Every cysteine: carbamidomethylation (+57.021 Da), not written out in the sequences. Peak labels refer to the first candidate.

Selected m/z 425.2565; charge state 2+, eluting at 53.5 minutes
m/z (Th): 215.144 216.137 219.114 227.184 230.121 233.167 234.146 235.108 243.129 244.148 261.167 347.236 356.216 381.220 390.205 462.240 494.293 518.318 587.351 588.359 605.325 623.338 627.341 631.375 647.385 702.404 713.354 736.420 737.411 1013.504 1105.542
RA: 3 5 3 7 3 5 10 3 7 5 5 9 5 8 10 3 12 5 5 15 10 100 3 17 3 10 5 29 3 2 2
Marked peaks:
y2 +SK: 234.146
y3 +F: 381.220
y4 +I: 494.293
y5 +E: 623.338
y6 +I: 736.420
b3 +LIE: 356.216
y2-H2O: 216.137
y5-H2O: 605.325
int. FS: 235.108
Leading candidate: LIEIFSK 60%; alternatively LIEFLSK 35%
Different peptides fit this precursor.

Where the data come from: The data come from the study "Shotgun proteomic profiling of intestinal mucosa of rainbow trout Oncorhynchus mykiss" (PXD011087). organism=Oncorhynchus mykiss. The protease here was trypsin. These spectra were measured on TripleTOF 5600.